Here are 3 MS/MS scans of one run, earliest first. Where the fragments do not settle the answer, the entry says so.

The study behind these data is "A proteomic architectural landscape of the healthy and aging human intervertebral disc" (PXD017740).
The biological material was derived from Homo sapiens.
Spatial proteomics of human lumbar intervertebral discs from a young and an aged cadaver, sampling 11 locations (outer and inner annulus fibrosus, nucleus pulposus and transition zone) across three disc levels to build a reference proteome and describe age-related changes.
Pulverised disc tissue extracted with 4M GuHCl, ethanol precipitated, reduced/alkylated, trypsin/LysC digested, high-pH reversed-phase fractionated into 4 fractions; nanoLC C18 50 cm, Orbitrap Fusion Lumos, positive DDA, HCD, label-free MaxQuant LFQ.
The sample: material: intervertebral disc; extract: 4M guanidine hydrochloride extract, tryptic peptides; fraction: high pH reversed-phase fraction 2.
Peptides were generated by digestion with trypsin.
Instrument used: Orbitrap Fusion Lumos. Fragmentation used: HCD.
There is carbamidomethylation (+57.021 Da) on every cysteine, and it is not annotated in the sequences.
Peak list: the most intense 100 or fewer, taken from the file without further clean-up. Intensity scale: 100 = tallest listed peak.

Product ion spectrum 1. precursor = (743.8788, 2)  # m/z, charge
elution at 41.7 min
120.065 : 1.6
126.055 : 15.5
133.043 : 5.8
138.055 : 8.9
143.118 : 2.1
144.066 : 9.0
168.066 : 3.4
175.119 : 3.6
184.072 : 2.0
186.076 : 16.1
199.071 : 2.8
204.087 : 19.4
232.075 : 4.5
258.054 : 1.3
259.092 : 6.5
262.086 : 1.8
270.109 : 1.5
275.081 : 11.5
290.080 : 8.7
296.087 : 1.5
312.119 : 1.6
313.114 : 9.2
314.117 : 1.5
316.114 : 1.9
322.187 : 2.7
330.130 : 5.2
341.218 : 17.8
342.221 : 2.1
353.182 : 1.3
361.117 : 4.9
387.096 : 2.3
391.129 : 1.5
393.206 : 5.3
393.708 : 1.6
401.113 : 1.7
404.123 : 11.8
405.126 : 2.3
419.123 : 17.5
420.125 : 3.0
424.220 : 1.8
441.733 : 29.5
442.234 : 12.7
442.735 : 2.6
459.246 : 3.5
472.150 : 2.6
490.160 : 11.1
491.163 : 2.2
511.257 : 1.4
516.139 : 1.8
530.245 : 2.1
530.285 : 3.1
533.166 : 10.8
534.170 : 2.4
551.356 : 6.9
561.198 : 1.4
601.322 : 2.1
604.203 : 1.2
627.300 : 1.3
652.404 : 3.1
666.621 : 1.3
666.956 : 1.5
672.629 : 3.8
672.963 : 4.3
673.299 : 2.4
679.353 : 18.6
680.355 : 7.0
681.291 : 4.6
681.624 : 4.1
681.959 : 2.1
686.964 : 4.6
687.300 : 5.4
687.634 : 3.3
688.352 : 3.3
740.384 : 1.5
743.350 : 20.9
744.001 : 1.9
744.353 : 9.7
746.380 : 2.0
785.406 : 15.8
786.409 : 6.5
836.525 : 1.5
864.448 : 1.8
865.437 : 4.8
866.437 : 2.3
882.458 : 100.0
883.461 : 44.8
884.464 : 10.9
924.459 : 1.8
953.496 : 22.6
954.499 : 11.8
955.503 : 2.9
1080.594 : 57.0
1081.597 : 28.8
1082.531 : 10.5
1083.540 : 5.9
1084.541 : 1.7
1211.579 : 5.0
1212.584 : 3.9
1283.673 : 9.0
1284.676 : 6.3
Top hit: DEAIT(O-HexNAc2)PLPPK (confidence 0.90)
Chemical formula: C65H107N13O26; Intensity explained: 25%; Bond coverage: 6 of 9
Fragment ions: 1080.594 Y0, 1081.597 Y0 13C, 204.087 HexNAc oxonium, 341.218 y3, 186.076 HexNAc-H2O oxonium, 1283.673 Y1, 144.066 HexNAc fragment oxonium, 138.055 HexNAc fragment oxonium, 551.356 y5, 1284.676 Y1 13C, 168.066 HexNAc-2H2O oxonium, 652.404 y6, 342.221 y3 13C, 530.245 b5, 316.114 b3, 740.384 b7, 836.525 y8, 627.300 b6

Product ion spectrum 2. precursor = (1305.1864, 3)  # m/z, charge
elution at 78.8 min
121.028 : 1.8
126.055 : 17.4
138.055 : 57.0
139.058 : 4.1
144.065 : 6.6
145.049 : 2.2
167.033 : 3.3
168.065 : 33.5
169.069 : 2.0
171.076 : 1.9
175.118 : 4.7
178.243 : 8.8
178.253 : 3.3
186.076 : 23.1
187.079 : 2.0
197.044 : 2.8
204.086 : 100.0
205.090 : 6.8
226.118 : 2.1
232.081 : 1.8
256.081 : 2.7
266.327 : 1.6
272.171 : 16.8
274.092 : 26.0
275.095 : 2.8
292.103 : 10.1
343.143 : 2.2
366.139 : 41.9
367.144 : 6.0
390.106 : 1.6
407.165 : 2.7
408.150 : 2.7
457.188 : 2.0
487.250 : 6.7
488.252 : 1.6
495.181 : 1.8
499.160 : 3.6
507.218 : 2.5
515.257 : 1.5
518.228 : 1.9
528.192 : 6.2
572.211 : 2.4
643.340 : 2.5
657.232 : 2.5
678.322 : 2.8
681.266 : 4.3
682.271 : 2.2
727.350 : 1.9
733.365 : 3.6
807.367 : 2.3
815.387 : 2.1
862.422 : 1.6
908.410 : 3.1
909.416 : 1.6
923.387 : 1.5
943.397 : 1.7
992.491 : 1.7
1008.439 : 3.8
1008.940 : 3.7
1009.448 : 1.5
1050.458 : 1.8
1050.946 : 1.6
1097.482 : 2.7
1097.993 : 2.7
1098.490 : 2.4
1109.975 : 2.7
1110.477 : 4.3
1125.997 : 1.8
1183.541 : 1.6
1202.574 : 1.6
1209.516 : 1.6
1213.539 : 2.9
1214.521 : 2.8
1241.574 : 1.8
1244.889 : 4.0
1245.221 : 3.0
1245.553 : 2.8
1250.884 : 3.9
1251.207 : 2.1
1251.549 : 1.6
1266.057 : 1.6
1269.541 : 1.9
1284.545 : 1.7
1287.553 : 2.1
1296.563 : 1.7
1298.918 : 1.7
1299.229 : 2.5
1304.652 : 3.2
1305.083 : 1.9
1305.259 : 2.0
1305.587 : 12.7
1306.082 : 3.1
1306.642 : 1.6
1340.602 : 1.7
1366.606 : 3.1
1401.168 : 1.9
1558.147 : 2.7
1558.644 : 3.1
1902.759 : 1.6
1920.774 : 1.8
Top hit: VAYSNDSANWTEYQDPR, glycosylated (about 1898 Da of glycan, composition uncertain) (confidence 0.90)
Fragment ions: 204.086 HexNAc oxonium, 138.055 HexNAc fragment oxonium, 366.139 HexHexNAc oxonium, 168.065 HexNAc-2H2O oxonium, 274.092 NeuAc-H2O oxonium, 186.076 HexNAc-H2O oxonium, 272.171 y2, 292.103 NeuAc oxonium, 205.090 HexNAc oxonium 13C, 144.065 HexNAc fragment oxonium, 528.192 Hex2HexNAc oxonium, 367.144 HexHexNAc oxonium 13C, 175.118 y1, 1110.477 Y1²⁺ 13C, 139.058 HexNAc fragment oxonium 13C, 1008.439 Y0²⁺, 1008.940 Y0²⁺ 13C, 908.410 y7, 1366.606 y11, 275.095 NeuAc-H2O oxonium 13C, 678.322 y5, 1109.975 Y1²⁺, 657.232 HexHexNAcNeuAc oxonium, 807.367 y6, 169.069 HexNAc-2H2O oxonium 13C, 187.079 HexNAc-H2O oxonium 13C, 518.228 b5-NH3, 1284.545 Y2+Fuc²⁺, 1209.516 b11, 909.416 y7 13C, 515.257 y4, 1009.448 Y0²⁺ 13C2, 923.387 y15²⁺

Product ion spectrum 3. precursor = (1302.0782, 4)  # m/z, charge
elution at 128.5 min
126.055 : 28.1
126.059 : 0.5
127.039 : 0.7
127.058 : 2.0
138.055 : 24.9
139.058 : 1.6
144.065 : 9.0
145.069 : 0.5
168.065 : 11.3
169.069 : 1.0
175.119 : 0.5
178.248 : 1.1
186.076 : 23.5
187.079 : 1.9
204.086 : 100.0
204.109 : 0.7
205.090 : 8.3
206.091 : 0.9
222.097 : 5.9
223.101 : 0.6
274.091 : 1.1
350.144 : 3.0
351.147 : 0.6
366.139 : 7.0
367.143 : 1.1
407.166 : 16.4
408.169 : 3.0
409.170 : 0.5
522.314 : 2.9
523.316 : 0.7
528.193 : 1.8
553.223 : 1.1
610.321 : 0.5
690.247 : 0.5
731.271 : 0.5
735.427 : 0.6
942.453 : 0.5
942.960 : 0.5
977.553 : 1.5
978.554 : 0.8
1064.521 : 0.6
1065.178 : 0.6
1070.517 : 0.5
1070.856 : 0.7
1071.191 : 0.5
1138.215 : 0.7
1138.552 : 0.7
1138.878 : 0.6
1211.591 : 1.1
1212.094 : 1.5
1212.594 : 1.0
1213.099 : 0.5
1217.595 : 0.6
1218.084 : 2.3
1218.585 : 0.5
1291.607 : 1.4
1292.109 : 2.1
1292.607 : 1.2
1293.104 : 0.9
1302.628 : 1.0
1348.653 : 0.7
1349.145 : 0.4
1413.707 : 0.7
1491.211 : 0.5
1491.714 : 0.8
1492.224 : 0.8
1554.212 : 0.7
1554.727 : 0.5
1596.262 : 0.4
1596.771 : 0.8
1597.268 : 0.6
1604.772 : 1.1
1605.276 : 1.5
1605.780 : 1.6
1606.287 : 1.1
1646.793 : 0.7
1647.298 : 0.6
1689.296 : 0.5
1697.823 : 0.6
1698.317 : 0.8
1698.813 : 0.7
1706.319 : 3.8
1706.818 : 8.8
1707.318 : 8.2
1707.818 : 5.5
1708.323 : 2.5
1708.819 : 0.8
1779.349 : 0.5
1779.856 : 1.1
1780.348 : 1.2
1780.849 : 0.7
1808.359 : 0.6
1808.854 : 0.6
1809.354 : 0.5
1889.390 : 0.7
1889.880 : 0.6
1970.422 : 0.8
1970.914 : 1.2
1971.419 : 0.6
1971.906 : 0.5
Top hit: unidentified